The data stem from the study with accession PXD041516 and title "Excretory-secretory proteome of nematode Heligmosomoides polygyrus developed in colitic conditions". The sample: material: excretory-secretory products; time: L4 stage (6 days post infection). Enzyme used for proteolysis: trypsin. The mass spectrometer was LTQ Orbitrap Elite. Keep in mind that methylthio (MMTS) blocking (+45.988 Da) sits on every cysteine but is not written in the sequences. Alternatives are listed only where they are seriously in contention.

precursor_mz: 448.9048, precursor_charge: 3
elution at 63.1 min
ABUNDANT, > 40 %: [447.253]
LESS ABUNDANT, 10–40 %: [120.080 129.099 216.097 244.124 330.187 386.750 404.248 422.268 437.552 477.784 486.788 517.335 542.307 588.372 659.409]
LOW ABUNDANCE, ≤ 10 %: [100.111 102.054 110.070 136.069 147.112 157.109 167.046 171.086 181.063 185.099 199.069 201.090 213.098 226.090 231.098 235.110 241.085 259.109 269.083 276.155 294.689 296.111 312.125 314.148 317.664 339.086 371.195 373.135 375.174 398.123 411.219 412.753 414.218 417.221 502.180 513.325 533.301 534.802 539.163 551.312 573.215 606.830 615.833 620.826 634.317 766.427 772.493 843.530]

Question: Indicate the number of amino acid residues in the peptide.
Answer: A total of 12 residues.

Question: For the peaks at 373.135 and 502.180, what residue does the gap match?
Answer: Gap 129.045: glutamate (E), residue mass 129.043.

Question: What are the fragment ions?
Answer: imm E at 102.05 | y(1) at 147.11 | a(2) at 216.10 | y(2) at 276.16 | y(5)++ at 294.69 | b(3) at 373.14 | y(7)++ at 386.75 | y(3) at 404.25 | y(8)++ at 422.27 | y(9)-H2O++ at 477.78 | y(9)++ at 486.79 | b(4) at 502.18 | y(4) at 517.34 | y(10)-H2O++ at 542.31 | y(10)++ at 551.31 | b(5) at 573.22 | y(5) at 588.37 | y(11)-H2O++ at 606.83 | y(11)++ at 615.83 | y(6) at 659.41 | y(7) at 772.49 | y(8) at 843.53

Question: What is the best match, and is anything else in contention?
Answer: NEEEALAALKEK
Match probability: 99%

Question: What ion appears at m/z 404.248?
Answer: Ion y(3) is the peak at m/z 404.248: the last 3 residues (KEK), charge 1+.

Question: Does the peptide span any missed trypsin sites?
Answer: 1 skipped, after K10.

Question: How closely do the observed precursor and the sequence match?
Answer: Theory gives m/z 448.9050; the error is then -0.5 ppm.

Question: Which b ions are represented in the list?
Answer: b3, b4 and b5.